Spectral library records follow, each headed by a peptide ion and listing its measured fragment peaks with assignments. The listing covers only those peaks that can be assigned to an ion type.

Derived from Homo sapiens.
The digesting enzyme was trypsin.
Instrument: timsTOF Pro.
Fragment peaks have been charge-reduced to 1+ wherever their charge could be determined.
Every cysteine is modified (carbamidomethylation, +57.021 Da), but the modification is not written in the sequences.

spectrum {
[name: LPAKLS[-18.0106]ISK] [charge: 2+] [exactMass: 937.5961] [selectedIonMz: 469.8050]
peak_mz|RA|Annotation
211.142|5|b2
234.142|5|y2
297.190|5|internal PAK
347.225|4|y3
404.752|7|y8-NH3 2+
413.263|45|y8 2+
416.245|10|y4
523.356|5|b5
529.335|39|y5
564.387|28|a6
592.390|24|b6
639.417|7|y6-H2O
657.427|53|y6
705.464|14|b7
711.445|5|y7-NH3
728.472|100|y7
807.514|10|y8-H2O
825.520|66|y8
938.602|25|precursor
}
Estimated probability: 90%

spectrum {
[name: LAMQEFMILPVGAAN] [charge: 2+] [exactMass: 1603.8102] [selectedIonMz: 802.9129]
peak_mz|RA|Annotation
254.149|17|internal PVG
332.154|7|y4
405.175|8|internal QEF
431.225|6|y5
444.233|5|b4
460.189|6|internal AMQE
511.251|11|y6-NH3
528.277|100|y6
641.362|62|y7
720.340|29|b6
834.352|6|b7-NH3
851.381|47|b7
964.466|44|b8
1032.561|6|y10
1077.551|22|b9
}
Estimated probability: 99%

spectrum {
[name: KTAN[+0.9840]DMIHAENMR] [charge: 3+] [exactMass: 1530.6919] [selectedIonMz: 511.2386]
peak_mz|RA|Annotation
362.102|4|internal N[+0.9840]DM
403.149|7|internal TAN[+0.9840]D
416.212|2|b4
420.202|9|y3
433.140|2|internal AN[+0.9840]DM
475.187|3|internal N[+0.9840]DMI
501.232|5|y8 2+
514.215|3|b5-NH3
531.242|7|b5
549.243|32|y4
620.284|77|y5
662.284|4|b6
740.315|4|y6-NH3
747.377|2|a7
757.343|100|y6
775.376|5|b7
870.426|20|y7
894.412|3|b8-H2O
1001.474|4|y8
1116.493|18|y9
1213.510|3|y10-H2O
1231.526|18|y10
1302.558|19|y11
1403.614|21|y12
}
Estimated probability: 98%

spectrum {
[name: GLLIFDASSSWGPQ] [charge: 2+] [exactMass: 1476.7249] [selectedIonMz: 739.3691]
peak_mz|RA|Annotation
244.127|33|y2
283.137|17|y3-H2O
301.150|59|y3
376.185|24|internal IFD
397.281|65|b4
447.223|22|internal IFDA
487.230|100|y4
544.346|25|b5
574.264|28|y5
643.291|30|y6-H2O
661.294|82|y6
712.405|26|b7-H2O
730.407|34|b7
748.326|39|y7
904.461|16|b9
917.375|33|y9-NH3
1081.455|39|y10
}
Estimated probability: 99%

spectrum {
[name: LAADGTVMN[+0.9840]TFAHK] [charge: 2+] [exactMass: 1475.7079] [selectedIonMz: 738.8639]
peak_mz|RA|Annotation
284.173|14|y2
355.205|30|y3
511.251|15|b6-H2O
603.327|39|y5
610.326|9|b7-H2O
638.297|10|y12-NH3 2+
700.348|14|y6-H2O
729.861|19|precursor-H2O 2+
831.381|18|y7-H2O
849.395|100|y7
948.457|38|y8
1049.515|9|y9
1106.528|27|y10
1221.564|27|y11
1275.583|15|y12-NH3
1363.638|23|y13
}
Estimated probability: 99%